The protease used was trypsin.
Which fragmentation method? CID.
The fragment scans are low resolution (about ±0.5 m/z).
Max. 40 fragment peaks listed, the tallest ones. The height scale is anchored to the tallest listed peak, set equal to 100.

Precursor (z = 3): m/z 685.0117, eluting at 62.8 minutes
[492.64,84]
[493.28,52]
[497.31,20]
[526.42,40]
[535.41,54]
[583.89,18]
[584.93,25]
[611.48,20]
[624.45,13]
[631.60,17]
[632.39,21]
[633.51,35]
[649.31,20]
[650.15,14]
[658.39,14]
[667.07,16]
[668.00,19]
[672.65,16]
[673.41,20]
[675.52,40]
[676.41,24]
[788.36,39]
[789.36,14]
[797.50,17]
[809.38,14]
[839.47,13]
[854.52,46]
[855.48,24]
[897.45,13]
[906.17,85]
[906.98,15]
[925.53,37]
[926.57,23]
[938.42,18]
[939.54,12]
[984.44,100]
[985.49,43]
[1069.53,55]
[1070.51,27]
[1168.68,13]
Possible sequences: {"LEAFHIQTEPVIDYYSK": "probable, 90%"}
Modified residues: none
Formula: C96H141N21O29
Mass error: -3.5 ppm
Bond coverage: 6 of 16
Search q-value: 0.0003
Measured neutral mass: 2052.013 Da
Order not fixed by the main ion series: L1-E2, A3-Q7, T8-E9, D13-K17
Explained peaks: {"492.64": "y8²⁺", "526.42": "b9-H2O²⁺", "535.41": "b9²⁺", "583.89": "b10²⁺", "624.45": "b11-H2O²⁺", "633.51": "b11²⁺", "675.52": "y5", "788.36": "y6", "789.36": "y6 isotope", "839.47": "b7", "906.17": "y15²⁺", "984.44": "y8", "985.49": "y8 isotope", "1069.53": "b9", "1070.51": "b9 isotope"}